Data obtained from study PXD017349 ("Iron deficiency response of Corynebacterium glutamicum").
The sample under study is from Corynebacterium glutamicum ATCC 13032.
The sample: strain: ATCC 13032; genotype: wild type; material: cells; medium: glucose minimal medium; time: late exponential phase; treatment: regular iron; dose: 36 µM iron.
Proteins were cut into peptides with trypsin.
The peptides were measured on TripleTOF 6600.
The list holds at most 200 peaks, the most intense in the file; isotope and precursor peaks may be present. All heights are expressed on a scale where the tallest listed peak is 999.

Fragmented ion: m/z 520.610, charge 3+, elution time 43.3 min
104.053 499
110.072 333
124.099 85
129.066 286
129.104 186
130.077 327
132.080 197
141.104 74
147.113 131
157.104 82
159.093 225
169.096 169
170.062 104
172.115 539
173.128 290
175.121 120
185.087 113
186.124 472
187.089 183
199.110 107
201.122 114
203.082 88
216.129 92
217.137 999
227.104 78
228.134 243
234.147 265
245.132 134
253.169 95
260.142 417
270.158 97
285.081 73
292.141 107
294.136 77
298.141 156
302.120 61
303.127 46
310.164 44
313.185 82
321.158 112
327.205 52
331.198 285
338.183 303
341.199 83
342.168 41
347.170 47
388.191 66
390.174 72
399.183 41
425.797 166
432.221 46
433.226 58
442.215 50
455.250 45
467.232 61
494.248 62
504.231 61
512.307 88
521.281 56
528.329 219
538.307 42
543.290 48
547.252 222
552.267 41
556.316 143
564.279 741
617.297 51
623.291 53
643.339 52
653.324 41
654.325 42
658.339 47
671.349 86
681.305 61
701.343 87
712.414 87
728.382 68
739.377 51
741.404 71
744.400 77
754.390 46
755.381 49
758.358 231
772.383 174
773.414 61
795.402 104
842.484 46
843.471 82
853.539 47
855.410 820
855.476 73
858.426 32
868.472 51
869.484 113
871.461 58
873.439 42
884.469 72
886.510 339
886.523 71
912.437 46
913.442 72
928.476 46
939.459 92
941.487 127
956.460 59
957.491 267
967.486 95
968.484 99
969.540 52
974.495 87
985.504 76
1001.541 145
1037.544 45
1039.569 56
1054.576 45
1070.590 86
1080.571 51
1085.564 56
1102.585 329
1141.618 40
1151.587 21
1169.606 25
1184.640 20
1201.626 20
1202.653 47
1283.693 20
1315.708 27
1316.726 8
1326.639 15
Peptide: MLNVTDLRGQTPSK
Confidence: confident
Next best: -
Modifications: none; Formula: C65H114N20O22S; Theoretical neutral mass: 1558.8137 Da; Bond coverage: 8 of 13; Protein: Histidinol dehydrogenase (hisD, Q8NNT5)
Peak assignments: 147.113 (y1), 234.147 (y2), 331.198 (y3), 773.414 (y7), 886.510 (y8), 1001.541 (y9), 1102.585 (y10), 1315.708 (y12), 658.339 (y12++), 245.132 (b2), 129.104 (y1-H2O), 313.185 (y3-H2O), 869.484 (y8-NH3), 1085.564 (y10-NH3), 543.290 (y10-NH3++), 1184.640 (y11-NH3), 217.137 (a2), 327.205 (LNV internal), 104.053 (imm(M))
Looks chimeric with: TWDSLTPGHPEYR, charge 3, m/z 520.25; its peaks: 175.121 (y1), 338.183 (y2), 564.279 (y4), 758.358 (y6), 855.410 (y7), 956.460 (y8)